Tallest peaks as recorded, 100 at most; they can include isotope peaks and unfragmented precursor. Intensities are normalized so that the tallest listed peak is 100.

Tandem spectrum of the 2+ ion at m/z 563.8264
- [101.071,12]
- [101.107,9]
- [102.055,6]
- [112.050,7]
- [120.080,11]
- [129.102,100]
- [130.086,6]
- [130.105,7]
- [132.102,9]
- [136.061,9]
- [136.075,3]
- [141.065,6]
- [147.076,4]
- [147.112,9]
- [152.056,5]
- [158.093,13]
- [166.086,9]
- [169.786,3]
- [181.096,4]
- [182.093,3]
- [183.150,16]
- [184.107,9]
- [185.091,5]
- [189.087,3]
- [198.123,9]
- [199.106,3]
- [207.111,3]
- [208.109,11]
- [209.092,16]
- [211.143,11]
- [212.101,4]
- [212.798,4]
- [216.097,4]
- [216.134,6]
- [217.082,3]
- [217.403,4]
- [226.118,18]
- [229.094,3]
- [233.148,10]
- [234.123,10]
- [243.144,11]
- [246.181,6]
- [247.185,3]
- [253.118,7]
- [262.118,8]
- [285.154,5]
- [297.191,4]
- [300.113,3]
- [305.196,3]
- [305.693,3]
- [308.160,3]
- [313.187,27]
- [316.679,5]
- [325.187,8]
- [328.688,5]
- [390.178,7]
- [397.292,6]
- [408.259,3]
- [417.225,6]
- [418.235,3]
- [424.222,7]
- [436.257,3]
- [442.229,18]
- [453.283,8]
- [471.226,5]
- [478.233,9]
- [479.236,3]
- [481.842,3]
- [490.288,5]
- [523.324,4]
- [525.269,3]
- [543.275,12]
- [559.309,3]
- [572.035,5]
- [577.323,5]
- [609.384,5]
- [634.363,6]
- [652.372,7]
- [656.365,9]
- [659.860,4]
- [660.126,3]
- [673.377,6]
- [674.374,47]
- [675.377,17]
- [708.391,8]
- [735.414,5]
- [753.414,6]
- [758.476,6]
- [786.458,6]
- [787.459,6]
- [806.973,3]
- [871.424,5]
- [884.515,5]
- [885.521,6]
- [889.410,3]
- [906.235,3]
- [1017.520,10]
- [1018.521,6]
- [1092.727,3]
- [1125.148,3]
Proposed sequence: KNPLPSKETI
Confidence: confident
Modifications: none
Formula: C50H87N13O16
Precursor mass error: -1.0 ppm
Backbone bonds with an ion: 7 of 9
From protein: Thymosin beta-4 (TMSB4X, P62328)
Location: 26-35
Neutral mass: 1125.638 Da
Peaks accounted for: {"132.10": "y1", "233.15": "y2", "490.29": "y4", "577.32": "y5", "674.37": "y6", "787.46": "y7", "884.52": "y8", "243.14": "b2", "453.28": "b4", "559.31": "y5-H2O", "656.37": "y6-H2O", "328.69": "y6-H2O(2+)", "226.12": "b2-NH3", "436.26": "b4-NH3", "101.11": "a1", "313.19": "internal-PSK", "325.19": "internal-NPL", "442.23": "internal-PSKE", "523.32": "internal-PLPSK", "543.28": "internal-PSKET", "652.37": "internal-PLPSKE", "102.06": "imm E", "675.38": "y6 isotope"}

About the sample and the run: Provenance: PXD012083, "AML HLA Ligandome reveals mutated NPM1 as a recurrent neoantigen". The sample is from Homo sapiens. Conditions of this sample: material: peripheral blood mononuclear cells; clinical group: acute myeloid leukemia; extract: HLA-bound peptides (immunoprecipitation). The spectra come from peptides that were not subjected to protease digestion. Precursors were fragmented using HCD.